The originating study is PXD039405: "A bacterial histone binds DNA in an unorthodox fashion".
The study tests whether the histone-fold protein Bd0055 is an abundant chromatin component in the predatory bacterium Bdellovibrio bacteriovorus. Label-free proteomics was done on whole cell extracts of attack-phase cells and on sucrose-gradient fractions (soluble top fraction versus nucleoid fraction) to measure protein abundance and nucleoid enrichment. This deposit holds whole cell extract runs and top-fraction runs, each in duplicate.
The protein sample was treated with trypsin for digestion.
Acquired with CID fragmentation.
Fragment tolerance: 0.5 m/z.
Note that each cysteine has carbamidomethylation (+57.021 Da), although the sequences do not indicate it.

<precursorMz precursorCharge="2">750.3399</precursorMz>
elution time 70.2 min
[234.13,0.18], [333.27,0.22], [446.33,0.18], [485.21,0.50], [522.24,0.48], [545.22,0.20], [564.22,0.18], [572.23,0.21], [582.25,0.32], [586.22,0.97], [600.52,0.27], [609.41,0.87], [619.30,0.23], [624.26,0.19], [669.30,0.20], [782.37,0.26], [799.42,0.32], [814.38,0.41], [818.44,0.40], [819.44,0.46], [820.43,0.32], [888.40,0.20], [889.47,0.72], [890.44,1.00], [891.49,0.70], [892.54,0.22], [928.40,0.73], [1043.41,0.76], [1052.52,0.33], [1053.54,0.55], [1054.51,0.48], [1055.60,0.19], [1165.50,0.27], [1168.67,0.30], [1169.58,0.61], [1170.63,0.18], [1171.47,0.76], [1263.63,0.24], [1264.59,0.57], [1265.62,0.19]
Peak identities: 485.21 y3 +YM[Oxidation]R | 586.22 y4 +T | 814.38 y6 +LD | 928.40 y7 +N | 1043.41 y8 +D | 522.24 y8++ | 1171.47 y9 +Q | 572.23 b5 | 799.42 b7 +NL | 669.30 b6-NH3 | 782.37 b7-NH3
Top candidate: SLQQDNLDTYM[Oxidation]R
Certainty: high
Not ruled out: none found
Modifications: oxidation on M11
Precursor mass error: -4.6 ppm
Bonds covered: 7 of 11
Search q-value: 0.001
Neutral mass: 1498.665 Da
Order not fixed by the main ion series: S1-Q3, Y10-R12